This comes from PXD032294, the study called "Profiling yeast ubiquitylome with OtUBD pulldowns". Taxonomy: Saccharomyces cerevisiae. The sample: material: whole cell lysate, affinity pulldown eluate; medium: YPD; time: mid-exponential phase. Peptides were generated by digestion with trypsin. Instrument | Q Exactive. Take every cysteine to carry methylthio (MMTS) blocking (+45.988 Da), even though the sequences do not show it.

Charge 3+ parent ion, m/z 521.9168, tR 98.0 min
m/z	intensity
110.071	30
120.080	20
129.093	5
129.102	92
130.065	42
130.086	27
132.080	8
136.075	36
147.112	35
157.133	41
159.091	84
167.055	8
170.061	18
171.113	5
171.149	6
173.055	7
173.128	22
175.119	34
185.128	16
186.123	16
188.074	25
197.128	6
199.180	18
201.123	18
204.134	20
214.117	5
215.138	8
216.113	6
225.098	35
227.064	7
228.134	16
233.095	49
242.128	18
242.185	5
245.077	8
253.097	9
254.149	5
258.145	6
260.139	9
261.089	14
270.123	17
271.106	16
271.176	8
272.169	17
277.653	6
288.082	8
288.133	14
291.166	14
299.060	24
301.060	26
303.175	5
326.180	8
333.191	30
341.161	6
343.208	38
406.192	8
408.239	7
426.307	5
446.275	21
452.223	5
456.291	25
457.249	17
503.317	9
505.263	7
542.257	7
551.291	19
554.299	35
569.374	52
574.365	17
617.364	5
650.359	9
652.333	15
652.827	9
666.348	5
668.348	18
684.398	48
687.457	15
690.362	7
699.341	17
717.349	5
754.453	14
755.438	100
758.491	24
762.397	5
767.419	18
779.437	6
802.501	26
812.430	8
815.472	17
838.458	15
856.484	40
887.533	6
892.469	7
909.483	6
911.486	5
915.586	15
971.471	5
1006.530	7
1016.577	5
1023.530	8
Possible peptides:
#1 MEDGDEEALKIWK (99%)
Calculated monoisotopic mass: 1562.7287 Da
Matched intensity: 24%
Bond coverage: 9 of 12
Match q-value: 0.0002
Source protein: Arginine--tRNA ligase, cytoplasmic (YDR341C, Q05506)
Residues whose order the peaks leave open: M1-E2, D3-D5
Peak identities:
129.102 → y1-H2O
130.086 → y1-NH3
147.112 → y1
159.091 → immonium W
233.095 → a2
261.089 → b2
333.191 → y2
446.275 → y3
574.365 → y4
652.333 → y11²⁺
687.457 → y5
758.491 → y6
887.533 → y7
1016.577 → y8